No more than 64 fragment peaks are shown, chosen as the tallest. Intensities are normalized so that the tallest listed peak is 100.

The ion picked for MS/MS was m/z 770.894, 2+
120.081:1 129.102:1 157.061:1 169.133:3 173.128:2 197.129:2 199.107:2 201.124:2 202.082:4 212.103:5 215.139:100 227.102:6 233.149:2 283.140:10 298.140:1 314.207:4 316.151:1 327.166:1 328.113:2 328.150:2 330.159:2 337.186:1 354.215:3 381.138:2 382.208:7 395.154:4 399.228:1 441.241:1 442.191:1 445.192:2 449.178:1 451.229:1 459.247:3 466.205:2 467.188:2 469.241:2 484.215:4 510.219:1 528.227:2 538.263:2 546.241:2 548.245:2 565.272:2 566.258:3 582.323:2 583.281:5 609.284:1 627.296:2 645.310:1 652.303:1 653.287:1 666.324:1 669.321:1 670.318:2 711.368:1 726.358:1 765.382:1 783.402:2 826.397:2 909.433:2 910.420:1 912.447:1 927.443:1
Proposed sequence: SNPNAVSLEDTVVPV 0.99
Calculated monoisotopic mass: 1539.7781 Da; Intensity explained: 72%; Backbone bonds with an ion: 8 of 14; Precursor neutral mass: 1539.773 Da; Cleavage: one end was not made by the enzyme
Marked peaks: {"SL-CO internal": 173.128, "y2-H2O": 197.129, "SL internal": 201.124, "b2": 202.082, "NP internal": 212.103, "y2": 215.139, "PNA internal": 283.140, "DTV-H2O internal": 298.140, "y3": 314.207, "DTV internal": 316.151, "PNAV internal": 382.208, "SLED internal": 445.192, "b5-H2O": 466.205, "b5-NH3": 467.188, "PNAVS internal": 469.241, "b5": 484.215, "b6-H2O": 565.272, "b6-NH3": 566.258, "PNAVSL internal": 582.323, "b6": 583.281, "b7-H2O": 652.303, "b7-NH3": 653.287, "b7": 670.318, "b8-H2O": 765.382, "b8": 783.402, "b9": 912.447}

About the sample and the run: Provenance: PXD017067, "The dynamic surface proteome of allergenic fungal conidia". The peptides result from digestion with trypsin. Instrument used: Q Exactive.